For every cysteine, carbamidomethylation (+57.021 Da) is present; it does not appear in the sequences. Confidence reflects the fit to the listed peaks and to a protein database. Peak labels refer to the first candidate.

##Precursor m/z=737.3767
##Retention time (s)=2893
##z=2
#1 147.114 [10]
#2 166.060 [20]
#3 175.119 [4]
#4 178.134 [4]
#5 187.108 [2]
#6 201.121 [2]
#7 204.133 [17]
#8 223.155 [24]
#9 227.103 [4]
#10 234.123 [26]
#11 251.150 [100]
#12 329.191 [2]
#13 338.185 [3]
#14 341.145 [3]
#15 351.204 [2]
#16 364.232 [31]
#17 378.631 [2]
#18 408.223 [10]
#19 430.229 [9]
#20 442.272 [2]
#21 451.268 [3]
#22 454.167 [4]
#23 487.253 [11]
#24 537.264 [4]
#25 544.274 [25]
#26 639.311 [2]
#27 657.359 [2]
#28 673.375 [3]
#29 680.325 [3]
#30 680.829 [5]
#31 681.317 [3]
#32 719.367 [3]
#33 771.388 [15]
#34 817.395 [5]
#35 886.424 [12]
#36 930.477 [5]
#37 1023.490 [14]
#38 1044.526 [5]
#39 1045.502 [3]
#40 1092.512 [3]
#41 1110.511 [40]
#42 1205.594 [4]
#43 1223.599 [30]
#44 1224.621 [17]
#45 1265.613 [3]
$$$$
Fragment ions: 147.114 (y1) | 204.133 (y2) | 430.229 (y4) | 487.253 (y5) | 544.274 (y6) | 657.359 (y7) | 771.388 (y8) | 886.424 (y9) | 1023.490 (y10) | 1110.511 (y11) | 1223.599 (y12) | 680.829 (y13++) | 251.150 (b2) | 364.232 (b3) | 451.268 (b4) | 817.395 (b7) | 930.477 (b8) | 1044.526 (b10) | 187.108 (y2-NH3) | 1092.512 (y11-H2O) | 1205.594 (y12-H2O) | 223.155 (a2) | 201.121 (int IS) | 227.103 (int PE) | 341.145 (int GGPE) | 454.167 (int SHDN)
Top hit: LHISHDNIGGPEGK (firm, 99%)
Modifications: none; Matched intensity: 77%; Bond coverage: 12 of 13; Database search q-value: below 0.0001; Protein: Homeobox protein Hox-A5 (HOXA5, P20719); Location: 183-196; Taxon: Homo sapiens; Order not fixed by the main ion series: P11-E12

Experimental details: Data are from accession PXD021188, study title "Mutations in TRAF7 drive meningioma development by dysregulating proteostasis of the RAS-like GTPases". The sample analysed here came from Homo sapiens. The sample: material: primary meningeal cells; extract: tryptic digest, total proteome. For digestion, trypsin was used. Note that the instrument was Q Exactive HF.